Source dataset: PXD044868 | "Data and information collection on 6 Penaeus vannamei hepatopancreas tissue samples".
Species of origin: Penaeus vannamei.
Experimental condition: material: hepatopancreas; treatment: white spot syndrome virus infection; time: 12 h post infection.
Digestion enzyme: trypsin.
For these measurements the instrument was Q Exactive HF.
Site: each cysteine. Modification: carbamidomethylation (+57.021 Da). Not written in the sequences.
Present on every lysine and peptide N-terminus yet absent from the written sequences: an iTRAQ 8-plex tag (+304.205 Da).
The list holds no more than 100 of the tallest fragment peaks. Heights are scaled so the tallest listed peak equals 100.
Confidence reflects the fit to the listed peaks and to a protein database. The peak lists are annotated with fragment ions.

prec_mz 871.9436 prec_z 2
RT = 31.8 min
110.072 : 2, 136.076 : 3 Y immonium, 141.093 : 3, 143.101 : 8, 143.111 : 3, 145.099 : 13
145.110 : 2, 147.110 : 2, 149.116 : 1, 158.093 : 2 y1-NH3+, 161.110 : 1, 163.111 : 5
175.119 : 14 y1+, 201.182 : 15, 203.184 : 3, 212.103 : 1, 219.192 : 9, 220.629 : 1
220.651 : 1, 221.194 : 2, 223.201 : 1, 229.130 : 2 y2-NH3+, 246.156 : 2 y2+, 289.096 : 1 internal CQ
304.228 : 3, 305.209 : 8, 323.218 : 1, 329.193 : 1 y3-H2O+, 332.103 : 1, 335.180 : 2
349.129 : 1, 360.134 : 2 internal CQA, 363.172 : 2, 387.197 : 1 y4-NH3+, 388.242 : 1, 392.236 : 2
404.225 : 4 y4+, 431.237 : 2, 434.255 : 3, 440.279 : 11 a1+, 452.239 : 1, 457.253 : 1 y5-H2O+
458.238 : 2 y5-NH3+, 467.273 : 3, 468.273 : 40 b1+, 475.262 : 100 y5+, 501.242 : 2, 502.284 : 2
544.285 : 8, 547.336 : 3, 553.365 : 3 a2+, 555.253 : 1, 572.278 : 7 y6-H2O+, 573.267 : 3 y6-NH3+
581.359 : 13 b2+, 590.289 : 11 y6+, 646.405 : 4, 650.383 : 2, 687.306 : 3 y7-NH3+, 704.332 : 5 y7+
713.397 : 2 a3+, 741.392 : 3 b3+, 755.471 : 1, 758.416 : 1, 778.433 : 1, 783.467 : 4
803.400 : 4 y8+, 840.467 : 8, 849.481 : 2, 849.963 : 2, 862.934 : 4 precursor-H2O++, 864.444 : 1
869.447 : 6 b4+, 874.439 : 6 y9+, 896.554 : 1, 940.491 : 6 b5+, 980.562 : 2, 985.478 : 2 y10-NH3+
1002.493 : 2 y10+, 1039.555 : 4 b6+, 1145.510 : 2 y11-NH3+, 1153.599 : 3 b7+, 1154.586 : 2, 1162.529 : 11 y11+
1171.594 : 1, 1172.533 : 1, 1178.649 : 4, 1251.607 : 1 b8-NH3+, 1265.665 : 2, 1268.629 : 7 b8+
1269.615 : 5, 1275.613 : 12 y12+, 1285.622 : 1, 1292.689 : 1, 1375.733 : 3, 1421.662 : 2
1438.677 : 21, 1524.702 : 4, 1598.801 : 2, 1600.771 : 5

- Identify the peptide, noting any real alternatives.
  YICQAVNN(+0.98)AGTAR - 99%